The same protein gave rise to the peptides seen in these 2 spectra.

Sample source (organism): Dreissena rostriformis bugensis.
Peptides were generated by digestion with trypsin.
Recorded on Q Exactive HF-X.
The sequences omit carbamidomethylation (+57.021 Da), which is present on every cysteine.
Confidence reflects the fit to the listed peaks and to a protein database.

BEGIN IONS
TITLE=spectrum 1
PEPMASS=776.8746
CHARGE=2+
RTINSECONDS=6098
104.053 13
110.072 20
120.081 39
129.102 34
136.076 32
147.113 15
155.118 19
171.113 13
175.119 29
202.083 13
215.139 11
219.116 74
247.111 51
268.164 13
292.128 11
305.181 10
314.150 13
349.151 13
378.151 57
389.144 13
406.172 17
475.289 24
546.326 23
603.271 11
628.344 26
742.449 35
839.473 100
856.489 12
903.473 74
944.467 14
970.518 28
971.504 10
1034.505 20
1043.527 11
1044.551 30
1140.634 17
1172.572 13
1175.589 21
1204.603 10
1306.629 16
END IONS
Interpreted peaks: y_1 (147.11), y_3 (305.18), y_5 (475.29), y_6 (546.33), y_8 (742.45), y_9 (856.49), y_11 (1044.55), y_12 (1175.59), y_13 (1306.63), b_2 (247.11), b_3 (378.15), y_1-H2O (129.10), y_9-NH3 (839.47), a_2 (219.12), int(VA) (171.11), int(PVA) (268.16), imm(M) (104.05)
ID: M[Oxidation]VMMGMNPVAGLASK (0.99)

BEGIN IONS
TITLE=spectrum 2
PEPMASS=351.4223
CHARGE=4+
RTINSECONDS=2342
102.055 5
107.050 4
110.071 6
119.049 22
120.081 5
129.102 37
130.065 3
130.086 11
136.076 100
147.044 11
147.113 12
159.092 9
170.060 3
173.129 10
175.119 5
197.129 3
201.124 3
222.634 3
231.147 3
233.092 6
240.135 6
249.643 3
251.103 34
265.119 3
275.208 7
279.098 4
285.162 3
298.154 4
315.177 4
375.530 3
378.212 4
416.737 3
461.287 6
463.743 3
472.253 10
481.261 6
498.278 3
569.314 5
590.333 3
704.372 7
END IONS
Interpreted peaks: y_1 (147.11), y_2 (275.21), y_3 (461.29), y_3++ (231.15), y_4 (590.33), y_5 (704.37), y_6++ (416.74), y_7++ (481.26), y_8+++ (375.53), b_2 (279.10), y_1-H2O (129.10), y_1-NH3 (130.09), y_3-NH3++ (222.63), y_7-H2O++ (472.25), a_2 (251.10), imm(E) (102.06), imm(Y) (136.08), imm(W) (159.09)
ID: YDYEKNEWKK (0.99)

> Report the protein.
Cytochrome c oxidase subunit 4 (DPMN_175870, A0A9D4E7E2, Dreissena polymorpha).

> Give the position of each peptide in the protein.
MVMMGMNPVAGLASK (182-196), YDYEKNEWKK (197-206).

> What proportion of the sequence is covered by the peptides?
Sequence coverage: 25/206 residues, 12%.